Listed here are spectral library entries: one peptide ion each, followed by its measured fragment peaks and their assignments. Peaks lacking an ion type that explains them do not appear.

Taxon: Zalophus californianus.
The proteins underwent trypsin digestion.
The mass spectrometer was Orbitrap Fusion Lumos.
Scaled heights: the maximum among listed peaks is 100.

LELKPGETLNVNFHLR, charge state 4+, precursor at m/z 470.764
102.055 16 E immonium
110.071 12 H immonium
120.081 24 F immonium
155.081 18 int PG
175.119 40 y(1)
186.124 13 int NV-28
213.136 8 y(3)(2+)
214.119 8 int NV
215.139 91 a(2)
228.135 9 int LN
242.187 11 int LK
243.134 33 b(2)
284.125 39 int PGE
288.204 24 y(2)
385.173 17 int PGET
425.263 45 y(3)
498.260 11 int PGETL
572.333 46 y(4)
612.303 13 int PGETLN
669.347 11 y(5)-17
686.376 100 y(5)
690.363 19 y(12)-17(2+)
698.873 24 y(12)(2+)
699.373 25 y(12)(2+)+i
768.419 9 y(6)-17
785.444 45 y(6)
868.478 10 b(8)
882.466 19 y(7)-17
899.490 71 y(7)
1012.574 23 y(8)
1113.624 20 y(9)
1242.668 9 y(10)
1299.676 12 y(11)
Assignment confidence: almost certain, 99%

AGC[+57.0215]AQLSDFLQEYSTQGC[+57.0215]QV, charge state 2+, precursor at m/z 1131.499
101.071 44 a(2)
120.081 20 F immonium
133.043 53 C(cam) immonium
136.076 31 Y immonium
186.088 14 int QG
190.065 11 int GC[+57.0215]-28
200.103 20 int AQ
218.060 63 int GC[+57.0215]
228.135 91 y(2)-18
229.119 68 y(2)-17
230.115 29 int TQ
232.076 14 int C[+57.0215]A
242.151 22 int QL
246.146 53 y(2)
258.109 21 int QE
261.102 11 a(3)
289.098 100 b(3)
313.189 12 int AQL
346.120 53 int QGC[+57.0215]
350.137 18 int SDF
360.135 55 b(4)
371.195 12 int LQE
374.171 12 int STQG
389.152 23 y(3)-17
406.178 25 y(3)
417.158 13 int GC[+57.0215]AQ
421.173 15 int QEY
446.177 11 y(4)-17
447.169 12 int TQGC[+57.0215]
471.170 16 b(5)-17
474.180 12 int QGC[+57.0215]Q
488.195 34 b(5)
584.257 11 b(6)-17
591.262 30 y(5)
601.279 35 b(6)
670.306 13 b(7)-18
688.316 13 b(7)
692.313 13 y(6)
803.342 16 b(8)
932.403 11 b(9)-18
950.410 22 b(9)
1063.493 13 b(10)
Assignment confidence: almost certain, 99%

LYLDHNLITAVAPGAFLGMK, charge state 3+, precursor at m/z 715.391
120.081 12 F immonium
129.103 6 y(1)-18
136.076 16 Y immonium
143.118 5 int AV-28
147.113 7 y(1)
155.082 7 int PG
171.113 5 int AV
173.093 7 int TA
226.120 15 int APG
249.161 13 a(2)
277.156 7 b(2)
335.176 15 y(3)
373.188 14 int PGAF
410.725 34 y(8)(2+)
448.261 16 y(4)
480.223 7 int LDHN
533.293 10 b(9)-18(2+)
542.300 6 b(9)(2+)
543.296 9 int PGAFLG
595.329 12 y(5)
614.333 5 a(5)
642.328 5 b(5)
666.367 8 y(6)
723.389 27 y(7)
756.370 23 b(6)
820.442 100 y(8)
841.459 9 a(7)
869.455 38 b(7)
891.479 27 y(9)
982.539 16 b(8)
990.546 8 y(10)
1065.575 15 b(9)-18
1083.586 7 b(9)
1136.613 15 b(10)-18
1154.624 17 b(10)
1162.629 4 y(12)
Assignment confidence: almost certain, 99%

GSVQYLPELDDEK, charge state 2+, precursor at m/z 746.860
101.071 20 Q immonium
129.102 6 y(1)-18
130.086 4 y(1)-17
136.075 10 Y immonium
145.061 4 b(2)
147.113 7 y(1)
199.108 4 int PE-28
226.119 32 b(3)-18
227.103 14 int PE
228.135 19 int VQ
244.129 5 b(3)
249.160 4 int YL-28
258.146 9 y(2)-18
264.135 9 int QY-28
276.156 8 y(2)
277.156 4 int YL
292.130 8 int QY
340.187 7 int LPE
372.188 4 b(4)
391.186 15 y(3)
405.216 4 int QYL
455.213 12 int PELD
506.212 11 y(4)
535.254 4 b(5)
570.244 21 int PELDD
616.303 5 y(10)-18(2+)
619.296 18 y(5)
699.286 9 int PELDDE
827.384 8 y(7)-18
845.393 100 y(7)
958.476 26 y(8)
1121.539 18 y(9)
1232.575 8 y(10)-17
Assignment confidence: almost certain, 99%

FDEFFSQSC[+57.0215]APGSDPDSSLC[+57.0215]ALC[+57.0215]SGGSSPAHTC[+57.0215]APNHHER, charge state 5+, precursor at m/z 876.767
110.071 21 H immonium
120.081 73 F immonium
133.043 59 C(cam) immonium
155.082 18 int PG
175.119 48 y(1)
204.081 15 int C[+57.0215]A-28
213.087 26 int DP
232.076 23 int C[+57.0215]A
235.108 34 a(2)
242.115 16 int PGS
245.077 21 int DE
263.103 42 b(2)
274.122 26 int LC[+57.0215]
300.121 21 int SDP
304.164 15 y(2)
345.161 27 int LC[+57.0215]A
357.142 100 int PGSD
392.147 61 b(3)
441.223 25 y(3)
511.224 15 a(4)
539.217 34 b(4)
569.220 22 int PGSDPD
620.778 15 y(10)-18(2+)
629.780 26 y(10)(2+)
686.284 29 b(5)
704.815 18 y(12)-18(2+)
713.826 47 y(12)(2+)
789.378 67 y(6)
829.368 19 y(15)(2+)
857.881 57 y(16)(2+)
860.410 32 y(7)
901.391 75 y(17)(2+)
972.907 30 y(18)-17(2+)
981.413 76 y(18)(2+)
1020.445 53 y(8)
1037.951 17 y(19)(2+)
1038.457 36 y(19)(2+)+i
1121.496 71 y(9)
1153.481 27 y(21)(2+)
1258.555 30 y(10)
1403.110 15 y(26)(2+)
1426.639 28 y(12)
Assignment confidence: almost certain, 98%

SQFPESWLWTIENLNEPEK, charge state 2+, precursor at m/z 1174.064
101.071 15 Q immonium
120.081 37 F immonium
129.102 33 y(1)-18
147.113 18 y(1)
159.092 29 W immonium
199.071 9 b(2)-17
199.108 20 int PE-28
216.098 100 b(2)
227.103 69 int PE
228.135 10 int NL
244.094 10 int EN
274.120 19 int SW
296.125 17 int PES-18
314.136 43 int PES
355.198 10 y(3)-18
357.178 12 int IEN
363.167 22 b(3)
373.210 74 y(3)
484.241 21 y(4)-18
500.216 20 int PESW
502.251 12 y(4)
613.303 19 int PESWL
616.299 29 y(5)
729.380 20 y(6)
843.423 26 y(7)
972.469 35 y(8)
1085.547 18 y(9)
1169.566 10 y(10)-17
1186.602 50 y(10)
1355.655 10 y(11)-17
1372.684 54 y(11)
1485.749 21 y(12)
1486.759 21 y(12)+i
Assignment confidence: almost certain, 99%